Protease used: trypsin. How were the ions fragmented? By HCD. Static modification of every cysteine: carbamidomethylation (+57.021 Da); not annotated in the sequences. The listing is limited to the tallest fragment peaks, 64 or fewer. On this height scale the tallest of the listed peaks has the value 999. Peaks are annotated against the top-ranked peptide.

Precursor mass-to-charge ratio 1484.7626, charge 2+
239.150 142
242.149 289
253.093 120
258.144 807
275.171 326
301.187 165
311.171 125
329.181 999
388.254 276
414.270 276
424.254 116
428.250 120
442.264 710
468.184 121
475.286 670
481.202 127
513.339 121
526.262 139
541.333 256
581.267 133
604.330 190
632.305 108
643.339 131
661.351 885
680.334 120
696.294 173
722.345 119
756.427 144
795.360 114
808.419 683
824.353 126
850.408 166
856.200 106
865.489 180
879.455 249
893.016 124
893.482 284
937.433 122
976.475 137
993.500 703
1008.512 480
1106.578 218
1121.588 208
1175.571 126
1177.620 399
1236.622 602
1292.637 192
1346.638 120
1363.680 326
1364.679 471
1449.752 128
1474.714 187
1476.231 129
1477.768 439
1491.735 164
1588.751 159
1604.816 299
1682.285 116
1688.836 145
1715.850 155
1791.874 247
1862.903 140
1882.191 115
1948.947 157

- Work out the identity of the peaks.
  242.149 is internal QL; 253.093 is internal HD; 258.144 is b3+; 275.171 is y2+; 301.187 is a4+; 311.171 is b4-H2O+; 329.181 is b4+; 388.254 is y3+; 414.270 is a5+; 424.254 is b5-H2O+; 428.250 is internal IVSQ; 442.264 is b5+; 468.184 is internal SQHD; 475.286 is y4+; 481.202 is internal HDLD; 513.339 is a6+; 541.333 is b6+; 604.330 is y5+; 643.339 is y6-H2O+; 661.351 is y6+; 756.427 is b8+; 808.419 is y7+; 865.489 is a9+; 879.455 is y8+; 893.482 is b9+; 976.475 is y9-NH3+; 993.500 is y9+; 1008.512 is b10+; 1106.578 is y10+; 1121.588 is b11+; 1177.620 is y11+; 1236.622 is b12+; 1292.637 is y12+; 1363.680 is y13+; 1364.679 is b13+; 1474.714 is y14-NH3+; 1476.231 is prec-NH3++; 1477.768 is b14+; 1491.735 is y14+; 1604.816 is y15+; 1715.850 is y16-NH3+; 1791.874 is b17+; 1862.903 is b18+

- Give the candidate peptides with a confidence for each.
  - SGLAIVSQHDLDQLQADAINAFGESLQK, very high, 99%